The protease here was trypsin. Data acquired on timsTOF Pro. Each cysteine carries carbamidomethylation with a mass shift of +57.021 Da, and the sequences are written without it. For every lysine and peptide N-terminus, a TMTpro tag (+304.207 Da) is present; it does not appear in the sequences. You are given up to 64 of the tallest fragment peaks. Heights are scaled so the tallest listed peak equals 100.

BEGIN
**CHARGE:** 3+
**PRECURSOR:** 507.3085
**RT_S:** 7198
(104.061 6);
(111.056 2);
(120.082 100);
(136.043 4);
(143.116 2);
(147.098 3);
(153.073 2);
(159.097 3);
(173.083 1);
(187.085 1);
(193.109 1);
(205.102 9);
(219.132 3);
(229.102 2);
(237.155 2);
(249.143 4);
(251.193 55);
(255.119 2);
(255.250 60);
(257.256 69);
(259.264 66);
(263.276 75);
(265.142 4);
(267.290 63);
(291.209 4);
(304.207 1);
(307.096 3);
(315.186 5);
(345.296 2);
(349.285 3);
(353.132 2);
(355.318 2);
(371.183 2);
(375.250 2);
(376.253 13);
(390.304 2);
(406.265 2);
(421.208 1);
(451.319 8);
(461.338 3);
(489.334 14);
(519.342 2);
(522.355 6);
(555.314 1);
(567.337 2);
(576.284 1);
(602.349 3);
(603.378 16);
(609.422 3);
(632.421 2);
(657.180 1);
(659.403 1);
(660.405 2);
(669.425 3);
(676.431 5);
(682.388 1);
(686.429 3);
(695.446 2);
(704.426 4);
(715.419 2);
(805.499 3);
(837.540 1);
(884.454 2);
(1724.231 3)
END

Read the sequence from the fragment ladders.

Precursor neutral mass is 1518.904 Da (m/z 507.3085, charge state 3+).

Take water plus a proton (19.018) as the start and read the y series from the C-terminus:
y1 451.319: +432.301 = K(+304.21)
y2 522.355: +71.036 = A
y3 669.425: +147.070 = F
Interval from the last y ion to the full peptide (MH+): 850.49 = a stretch that the mass alone does not identify

b series, N-terminal residue first, counted from a proton (1.007):
b1 376.253: +375.246 = A with the terminal +304.21
b2 489.334: +113.081 = L/I
b3 603.378: +114.044 = N
b4 704.426: +101.048 = T

Across the two ladders, b 704.426 to the complement of y 669.425: 147.07 = F

Sequence matched: AINTFFAK (theoretical mass 1518.906 Da). Telling L from I takes more than these masses.

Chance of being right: 99%
Marked peaks: 120.08 is immonium F; 376.25 is b1; 451.32 is y1; 461.34 is a2; 489.33 is b2; 522.36 is y2; 603.38 is b3; 669.43 is y3; 676.43 is a4; 704.43 is b4